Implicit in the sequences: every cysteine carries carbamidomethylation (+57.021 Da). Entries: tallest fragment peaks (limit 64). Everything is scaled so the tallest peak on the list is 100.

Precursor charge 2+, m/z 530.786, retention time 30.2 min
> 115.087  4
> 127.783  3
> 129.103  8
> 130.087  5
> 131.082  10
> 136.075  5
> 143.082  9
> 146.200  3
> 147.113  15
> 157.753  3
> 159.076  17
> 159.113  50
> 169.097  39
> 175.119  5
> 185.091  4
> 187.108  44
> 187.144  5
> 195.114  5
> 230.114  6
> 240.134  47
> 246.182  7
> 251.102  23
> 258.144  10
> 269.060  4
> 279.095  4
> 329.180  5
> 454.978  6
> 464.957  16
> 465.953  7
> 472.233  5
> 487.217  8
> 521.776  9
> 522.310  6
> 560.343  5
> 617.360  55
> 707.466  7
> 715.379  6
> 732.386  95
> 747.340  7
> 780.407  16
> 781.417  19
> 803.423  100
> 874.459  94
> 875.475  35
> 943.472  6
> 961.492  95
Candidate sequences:
1. VSAADGTNVVK - 99%
Modified residues: none
Elemental formula: C44H77N13O17
Share of listed intensity explained: 79%
Bond coverage: 8 of 10
Measured neutral mass: 1059.557 Da
Order not fixed by the main ion series: T7-V9
Peak annotations: 147.11 y1 +K, 246.18 y2 +V, 560.34 y5 +TNV, 617.36 y6 +G, 732.39 y7 +D, 803.42 y8 +A, 874.46 y9 +A, 961.49 y10 +S, 187.11 b2 +VS, 258.14 b3 +A, 329.18 b4 +A, 129.10 y1-H2O, 130.09 y1-NH3, 943.47 y10-H2O, 169.10 b2-H2O, 240.13 b3-H2O, 159.11 a2, 521.78 precursor-H2O 2+, 115.09 internal AA-CO, 131.08 internal SA-CO, 143.08 internal AA, 159.08 internal SA, 230.11 internal SAA

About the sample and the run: Sampled organism(s): Homo sapiens. Frag. method: HCD.